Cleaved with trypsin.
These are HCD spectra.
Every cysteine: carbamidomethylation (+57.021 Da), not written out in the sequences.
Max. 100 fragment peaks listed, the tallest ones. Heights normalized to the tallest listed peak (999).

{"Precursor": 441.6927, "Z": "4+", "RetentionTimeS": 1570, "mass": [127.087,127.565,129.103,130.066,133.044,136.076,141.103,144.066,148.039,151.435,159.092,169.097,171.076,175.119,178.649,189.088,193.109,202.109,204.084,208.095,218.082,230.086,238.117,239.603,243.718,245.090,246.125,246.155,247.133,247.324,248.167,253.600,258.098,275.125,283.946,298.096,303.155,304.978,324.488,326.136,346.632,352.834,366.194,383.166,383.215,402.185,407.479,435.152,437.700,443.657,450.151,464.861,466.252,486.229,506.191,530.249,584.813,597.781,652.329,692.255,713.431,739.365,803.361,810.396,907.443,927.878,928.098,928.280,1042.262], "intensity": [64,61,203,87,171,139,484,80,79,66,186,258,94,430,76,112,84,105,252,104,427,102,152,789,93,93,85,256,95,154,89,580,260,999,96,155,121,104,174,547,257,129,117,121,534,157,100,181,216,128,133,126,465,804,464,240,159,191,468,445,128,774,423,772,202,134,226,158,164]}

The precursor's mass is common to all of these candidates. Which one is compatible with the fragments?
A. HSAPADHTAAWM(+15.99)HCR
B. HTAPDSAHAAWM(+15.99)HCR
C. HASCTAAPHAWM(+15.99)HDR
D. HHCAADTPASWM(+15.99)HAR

Answer: D

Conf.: 99%
Peaks accounted for: b2 (275.125); y8(2+) (486.229); y6-CH4SO (739.365); y7-CH4SO (810.396); b4(2+) (253.600); y3 (383.215); int(PA-CO) (141.103); y5-CH4SO (652.329); y4-CH4SO (466.252); b4 (506.191); b6 (692.255); y1 (175.119); b3(2+) (218.082); y6 (803.361); int(PA) (169.097); b6(2+) (346.632); y2 (246.155); y4 (530.249); y7(2+) (437.700); immonium W (159.092); b3 (435.152); y8(3+) (324.488); immonium C(cam) (133.044); y6(2+) (402.185); int(HC) (298.096); a2 (247.133)